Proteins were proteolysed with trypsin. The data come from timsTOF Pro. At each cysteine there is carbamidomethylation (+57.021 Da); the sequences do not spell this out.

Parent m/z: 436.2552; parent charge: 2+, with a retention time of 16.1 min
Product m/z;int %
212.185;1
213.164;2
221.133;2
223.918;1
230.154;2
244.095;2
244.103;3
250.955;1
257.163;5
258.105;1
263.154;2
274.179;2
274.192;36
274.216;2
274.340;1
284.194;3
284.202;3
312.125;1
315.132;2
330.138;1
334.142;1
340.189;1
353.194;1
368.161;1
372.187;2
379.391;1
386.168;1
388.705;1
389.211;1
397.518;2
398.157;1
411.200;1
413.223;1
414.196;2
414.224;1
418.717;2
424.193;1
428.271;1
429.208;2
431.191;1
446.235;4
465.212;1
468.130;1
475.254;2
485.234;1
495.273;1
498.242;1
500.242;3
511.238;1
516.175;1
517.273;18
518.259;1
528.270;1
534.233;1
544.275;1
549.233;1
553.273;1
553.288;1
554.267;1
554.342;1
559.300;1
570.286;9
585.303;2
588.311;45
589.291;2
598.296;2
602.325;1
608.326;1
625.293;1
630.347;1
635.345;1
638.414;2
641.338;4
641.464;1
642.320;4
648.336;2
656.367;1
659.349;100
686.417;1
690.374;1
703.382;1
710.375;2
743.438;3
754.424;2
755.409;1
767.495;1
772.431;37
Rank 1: VLAAAGDVR, probability 0.99
Mods: none | Molecular formula: C37H66N12O12 | Calculated monoisotopic mass: 870.4923 Da | Share of listed intensity explained: 73% | Bond coverage: 7 of 8 | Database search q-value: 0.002 | Precursor neutral mass: 870.496 Da | Specificity: one end was not made by the enzyme
Labelled peaks: y7 at 659.349, y6 at 588.311, y8 at 772.431, y2 at 274.192, y5 at 517.273, y2-17 at 257.163, y4 at 446.235, y7-17 at 642.320, y7-18 at 641.338, y5-17 at 500.242, b3 at 284.194, int AGD at 244.095, y3-17 at 372.187, int AAGD at 315.132, y4-17 at 429.208, b2 at 213.164, y8-18 at 754.424, y3 at 389.211, y8-17 at 755.409